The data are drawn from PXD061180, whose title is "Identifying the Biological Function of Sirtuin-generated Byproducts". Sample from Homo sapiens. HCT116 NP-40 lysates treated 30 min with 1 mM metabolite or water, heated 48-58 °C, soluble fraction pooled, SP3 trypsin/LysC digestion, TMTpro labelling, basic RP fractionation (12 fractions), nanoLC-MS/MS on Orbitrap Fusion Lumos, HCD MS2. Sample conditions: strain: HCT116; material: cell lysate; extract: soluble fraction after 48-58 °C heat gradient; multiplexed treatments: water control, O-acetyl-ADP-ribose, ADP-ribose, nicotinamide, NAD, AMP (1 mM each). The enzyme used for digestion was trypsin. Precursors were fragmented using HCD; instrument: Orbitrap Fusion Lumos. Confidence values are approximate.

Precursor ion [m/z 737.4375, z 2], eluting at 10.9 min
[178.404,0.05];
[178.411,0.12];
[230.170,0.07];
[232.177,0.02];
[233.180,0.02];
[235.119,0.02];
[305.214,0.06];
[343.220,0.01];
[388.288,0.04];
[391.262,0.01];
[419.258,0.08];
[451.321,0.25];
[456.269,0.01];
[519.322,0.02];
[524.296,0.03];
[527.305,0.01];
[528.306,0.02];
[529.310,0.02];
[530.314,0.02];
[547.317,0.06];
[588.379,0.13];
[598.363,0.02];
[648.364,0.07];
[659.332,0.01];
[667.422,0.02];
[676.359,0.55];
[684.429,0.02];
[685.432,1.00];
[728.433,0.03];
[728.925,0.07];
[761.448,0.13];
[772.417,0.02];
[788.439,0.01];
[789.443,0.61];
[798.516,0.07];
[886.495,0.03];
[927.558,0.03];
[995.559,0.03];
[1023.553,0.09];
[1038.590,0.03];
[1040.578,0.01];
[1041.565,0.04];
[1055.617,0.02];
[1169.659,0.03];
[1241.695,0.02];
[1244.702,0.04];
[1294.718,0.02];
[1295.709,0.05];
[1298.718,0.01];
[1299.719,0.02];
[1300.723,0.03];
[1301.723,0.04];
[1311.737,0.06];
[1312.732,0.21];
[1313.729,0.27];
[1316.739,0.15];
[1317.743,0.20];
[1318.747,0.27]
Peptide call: (tmtpro)-NQEIPHK(tmtpro)
P(correct): 99%
Chemical formula: C53[13C]14H110N14[15N]4O18
Theoretical neutral mass: 1472.8597 Da
Share of listed intensity explained: 64%
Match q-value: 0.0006
Organism: Homo sapiens
Neutral mass: 1472.860 Da
Peak identities: 235.119 int PH; 305.214 cleaved tag; 391.262 a1; 419.258 b1; 451.321 y1; 519.322 a2; 529.310 b2-H2O; 547.317 b2; 588.379 y2; 648.364 a3; 659.332 b3-NH3; 667.422 y3-H2O; 676.359 b3; 685.432 y3; 728.433 precursor-H2O++; 728.925 precursor-NH3++; 761.448 a4; 772.417 b4-NH3; 789.443 b4; 798.516 y4; 886.495 b5; 927.558 y5; 995.559 a6; 1023.553 b6; 1038.590 y6-NH3; 1055.617 y6